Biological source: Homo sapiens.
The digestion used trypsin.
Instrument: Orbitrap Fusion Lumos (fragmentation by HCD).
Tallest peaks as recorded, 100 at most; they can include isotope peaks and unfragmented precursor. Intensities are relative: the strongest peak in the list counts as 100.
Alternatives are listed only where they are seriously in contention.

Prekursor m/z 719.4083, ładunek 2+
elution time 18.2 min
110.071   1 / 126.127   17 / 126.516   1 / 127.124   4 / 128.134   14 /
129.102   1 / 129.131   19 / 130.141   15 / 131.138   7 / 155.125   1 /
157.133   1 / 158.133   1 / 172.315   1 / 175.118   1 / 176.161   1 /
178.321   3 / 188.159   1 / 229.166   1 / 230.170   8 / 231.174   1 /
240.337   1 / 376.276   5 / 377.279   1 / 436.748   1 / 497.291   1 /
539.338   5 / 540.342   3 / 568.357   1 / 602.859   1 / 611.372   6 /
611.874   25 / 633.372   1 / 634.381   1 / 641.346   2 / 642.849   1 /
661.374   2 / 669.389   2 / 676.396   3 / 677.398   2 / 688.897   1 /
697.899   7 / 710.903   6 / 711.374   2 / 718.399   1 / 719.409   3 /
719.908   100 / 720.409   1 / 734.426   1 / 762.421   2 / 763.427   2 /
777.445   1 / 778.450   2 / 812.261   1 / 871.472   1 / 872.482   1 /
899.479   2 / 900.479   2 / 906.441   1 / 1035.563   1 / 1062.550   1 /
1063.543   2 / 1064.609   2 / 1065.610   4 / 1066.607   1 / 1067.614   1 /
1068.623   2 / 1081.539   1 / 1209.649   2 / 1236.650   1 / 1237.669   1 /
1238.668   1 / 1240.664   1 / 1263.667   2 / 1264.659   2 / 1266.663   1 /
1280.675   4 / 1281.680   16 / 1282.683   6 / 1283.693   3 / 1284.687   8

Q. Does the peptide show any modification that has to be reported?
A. Yes, as follows: a TMT 6/10/11-plex tag on K4 and a TMT 6/10/11-plex tag on K8.

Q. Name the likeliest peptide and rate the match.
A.
- TDSK[TMT6plex]THYK[TMT6plex], 0.98

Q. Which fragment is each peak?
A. y1 376.276 | y2 539.338 | y3 676.396 | y4 777.445 | y6++ 611.372 | b4 661.374 | b5 762.421 | b6 899.479 | b7 1062.550 | y6-NH3++ 602.859 | a5 734.426 | p-NH3++ 710.903 | p++ 719.409 | imm H 110.071 | cleaved tag 230.170 | reporter 126.127 | reporter 127.124 | reporter 128.134 | reporter 129.131 | reporter 130.141 | reporter 131.138 | cleaved tag iso1 231.174 | y1 iso1 377.279 | y2 iso1 540.342 | b5 iso1 763.427 | b6 iso1 900.479

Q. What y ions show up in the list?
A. y1, y2, y3, y4 and y6.

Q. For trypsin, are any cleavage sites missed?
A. Missed cleavages: 1; C-terminal to K4.

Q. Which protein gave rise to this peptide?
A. Serine/arginine-rich splicing factor 10 (SRSF10, O75494), residues 211 to 218.

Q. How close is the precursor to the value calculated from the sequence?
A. Error in ppm: -0.6 (calculated m/z 719.4087).